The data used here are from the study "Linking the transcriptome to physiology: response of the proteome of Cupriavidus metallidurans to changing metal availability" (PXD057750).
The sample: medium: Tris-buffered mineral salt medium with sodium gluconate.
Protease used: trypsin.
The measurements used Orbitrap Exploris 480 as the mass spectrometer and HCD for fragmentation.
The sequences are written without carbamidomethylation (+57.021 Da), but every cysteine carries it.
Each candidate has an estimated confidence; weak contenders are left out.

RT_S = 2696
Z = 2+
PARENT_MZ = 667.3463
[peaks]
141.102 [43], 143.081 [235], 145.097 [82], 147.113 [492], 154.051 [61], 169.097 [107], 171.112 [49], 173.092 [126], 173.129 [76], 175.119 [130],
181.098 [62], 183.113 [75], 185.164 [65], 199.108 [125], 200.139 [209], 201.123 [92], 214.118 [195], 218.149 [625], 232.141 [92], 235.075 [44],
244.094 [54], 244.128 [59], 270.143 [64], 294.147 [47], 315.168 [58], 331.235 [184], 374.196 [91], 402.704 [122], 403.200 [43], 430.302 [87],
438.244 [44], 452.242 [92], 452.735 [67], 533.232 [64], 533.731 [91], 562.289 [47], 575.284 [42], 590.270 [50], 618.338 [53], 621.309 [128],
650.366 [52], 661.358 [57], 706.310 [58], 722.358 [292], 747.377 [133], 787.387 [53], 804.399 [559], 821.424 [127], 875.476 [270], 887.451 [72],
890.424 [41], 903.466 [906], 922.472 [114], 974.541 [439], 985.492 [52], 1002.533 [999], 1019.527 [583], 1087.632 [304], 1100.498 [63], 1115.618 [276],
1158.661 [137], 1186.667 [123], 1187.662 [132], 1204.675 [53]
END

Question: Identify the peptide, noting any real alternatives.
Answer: AAATPTVTGGNAFR
Confidence: confident, 99%
Not ruled out: none

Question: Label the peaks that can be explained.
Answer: b2 (143.08); y1 (175.12); b3 (214.12); internal AAT (244.13); internal ATP (270.14); b4 (315.17); y8-NH3²⁺ (402.70); y9-H2O²⁺ (452.74); y6 (621.31); y7 (722.36); y8-NH3 (804.40); y8 (821.42); y9 (922.47); y10 (1019.53)
Apparently also in the isolation window: RVQAYEGVVIAK (2+, m/z 666.88): y1 (147.11); y2 (218.15); y3 (331.24); y4 (430.30); b5 (618.34); b6 (747.38); b8 (903.47); b9 (1002.53); b10 (1115.62)